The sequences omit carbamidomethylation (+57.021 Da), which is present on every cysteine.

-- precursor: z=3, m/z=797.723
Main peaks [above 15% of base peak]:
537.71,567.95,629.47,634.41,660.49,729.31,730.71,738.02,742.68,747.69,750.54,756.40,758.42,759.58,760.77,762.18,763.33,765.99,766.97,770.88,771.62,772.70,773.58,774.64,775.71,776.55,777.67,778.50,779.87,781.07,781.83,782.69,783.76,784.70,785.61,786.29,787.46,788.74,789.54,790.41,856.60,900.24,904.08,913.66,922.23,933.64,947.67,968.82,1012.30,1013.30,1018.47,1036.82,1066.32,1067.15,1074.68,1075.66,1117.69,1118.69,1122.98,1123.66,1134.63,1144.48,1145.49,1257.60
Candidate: (carb)-IYDMDKDGYISNGELFQVLK
Assignment confidence: favoured, 80%
Lower-ranked matches: n/a
Labelled peaks: 634.41 = y5, 747.69 = y6, 933.64 = y8, 1134.63 = y10, 567.95 = y10++, 913.66 = y16++, 1036.82 = y18++, 1144.48 = b9, 1257.60 = b10, 629.47 = b10++, 758.42 = b13++, 1066.32 = b18++, 1122.98 = b19++, 1145.49 = b9 isotope

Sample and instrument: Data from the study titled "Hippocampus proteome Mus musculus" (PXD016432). The specimen is from Mus musculus. Proteins were proteolysed with trypsin. The peptide ions were fragmented by CID; the mass spectrometer was Orbitrap Fusion ETD. Fragments were measured at unit resolution, so match them within 0.5 m/z.